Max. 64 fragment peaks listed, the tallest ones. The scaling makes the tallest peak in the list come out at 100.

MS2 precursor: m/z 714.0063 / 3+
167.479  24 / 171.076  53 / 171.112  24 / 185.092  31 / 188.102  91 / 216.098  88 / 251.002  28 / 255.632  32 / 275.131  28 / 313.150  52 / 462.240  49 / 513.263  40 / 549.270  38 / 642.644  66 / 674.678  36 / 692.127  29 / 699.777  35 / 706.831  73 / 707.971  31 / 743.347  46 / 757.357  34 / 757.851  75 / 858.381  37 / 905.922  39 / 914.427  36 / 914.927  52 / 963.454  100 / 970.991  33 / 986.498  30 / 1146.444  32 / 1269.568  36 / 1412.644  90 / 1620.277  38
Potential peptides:
* NTPSQVTPAEEKDGHSPMSK [probable]
Elemental formula: C88H142N26O34S
Precursor mass error: +3.2 ppm
Matched intensity: 52%
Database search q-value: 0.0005
Organism: Zalophus californianus
Observed mass: 2138.997 Da
Peak identities:
167.479  24 ? / 171.076  53 ? / 171.112  24 ? / 185.092  31 int(PS) / 188.102  91 a2 / 216.098  88 b2 / 251.002  28 ? / 255.632  32 ? / 275.131  28 ? / 313.150  52 b3 / 462.240  49 y4 / 513.263  40 int(PSQVT) / 549.270  38 y5 / 642.644  66 ? / 674.678  36 ? / 692.127  29 ? / 699.777  35 ? / 706.831  73 y13++ / 707.971  31 ? / 743.347  46 y7 / 757.357  34 y14++ / 757.851  75 ? / 858.381  37 y8 / 905.922  39 y17-NH3++ / 914.427  36 y17++ / 914.927  52 y17++ iso1 / 963.454  100 ? / 970.991  33 ? / 986.498  30 ? / 1146.444  32 ? / 1269.568  36 ? / 1412.644  90 y13 / 1620.277  38 ?

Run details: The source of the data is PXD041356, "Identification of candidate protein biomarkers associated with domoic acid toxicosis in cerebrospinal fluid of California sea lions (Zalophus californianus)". Organism: Zalophus californianus. Sample details: material: cerebrospinal fluid; setting: stranded animals in rehabilitation, collected post-mortem. Enzyme: trypsin. Tandem mass spectra were obtained on Orbitrap Fusion Lumos.